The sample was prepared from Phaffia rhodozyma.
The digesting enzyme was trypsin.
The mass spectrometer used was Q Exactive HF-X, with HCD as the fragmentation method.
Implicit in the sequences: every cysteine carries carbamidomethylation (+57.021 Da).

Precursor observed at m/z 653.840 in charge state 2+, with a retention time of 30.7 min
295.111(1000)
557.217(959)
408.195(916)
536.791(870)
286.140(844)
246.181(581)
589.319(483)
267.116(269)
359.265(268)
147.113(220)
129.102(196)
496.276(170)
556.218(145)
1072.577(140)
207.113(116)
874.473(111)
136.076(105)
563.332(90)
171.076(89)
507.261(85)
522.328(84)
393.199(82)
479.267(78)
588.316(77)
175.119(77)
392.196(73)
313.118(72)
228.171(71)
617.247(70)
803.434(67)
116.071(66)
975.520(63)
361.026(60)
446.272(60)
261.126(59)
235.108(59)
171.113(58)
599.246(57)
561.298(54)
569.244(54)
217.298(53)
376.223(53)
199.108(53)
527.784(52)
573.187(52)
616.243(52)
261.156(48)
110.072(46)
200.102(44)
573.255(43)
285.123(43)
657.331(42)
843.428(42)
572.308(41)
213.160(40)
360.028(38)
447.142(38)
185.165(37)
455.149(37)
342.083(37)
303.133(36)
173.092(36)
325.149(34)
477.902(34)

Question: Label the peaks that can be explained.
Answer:
Y immonium 136.076
y1 175.119
a2 207.113
b2 235.108
y4 446.272
y9-18^2 527.784
y9^2 536.791
y5 561.298
y10^2 572.308
y6 803.434
y7 874.473
y8 975.520
y9 1072.577

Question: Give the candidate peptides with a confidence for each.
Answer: YAPTAK(gg)DLASR (confidence 99%)